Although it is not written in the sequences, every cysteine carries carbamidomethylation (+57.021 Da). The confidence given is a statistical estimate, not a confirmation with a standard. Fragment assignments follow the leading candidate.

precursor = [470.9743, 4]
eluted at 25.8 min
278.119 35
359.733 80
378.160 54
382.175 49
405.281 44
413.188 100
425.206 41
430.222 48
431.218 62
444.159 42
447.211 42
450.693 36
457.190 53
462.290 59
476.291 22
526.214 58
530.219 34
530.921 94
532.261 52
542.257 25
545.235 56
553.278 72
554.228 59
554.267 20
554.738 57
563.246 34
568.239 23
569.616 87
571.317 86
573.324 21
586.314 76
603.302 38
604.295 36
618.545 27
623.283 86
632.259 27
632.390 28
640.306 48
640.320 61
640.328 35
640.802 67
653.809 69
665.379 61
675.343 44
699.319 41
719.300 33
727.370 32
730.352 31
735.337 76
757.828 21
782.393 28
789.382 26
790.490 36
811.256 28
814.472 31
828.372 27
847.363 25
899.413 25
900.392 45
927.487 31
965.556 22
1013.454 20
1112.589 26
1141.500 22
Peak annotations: y3+ +YDK = 425.21 | y5+ +HH = 699.32 | y6+ +E = 828.37 | y7+ +A = 899.41 | y8+ +N = 1013.45 | b3+ +HQF = 413.19 | b5+ +QV = 640.32 | y4-NH3+ = 545.24 | y9-NH3++ = 563.25 | b5-NH3+ = 623.28
Candidate peptides: {"HQFQVVENAEHHYDK": "98%"}
Modified residues: none
Matched intensity: 17%
Bond coverage: 7 of 14
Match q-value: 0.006
Taxon: Candidatus Lokiarchaeum
Precursor neutral mass: 1879.868 Da
Residues the ladder does not order: H1-F3, Q4-V5, V6-E7, Y13-K15

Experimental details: Sampled organism(s): Candidatus Lokiarchaeum ossiferum. The sample: material: formaldehyde-crosslinked cell lysate; treatment: IgG beads (control); extract: immunoprecipitation, on-bead digest. Enzyme: trypsin. Spectra from timsTOF HT.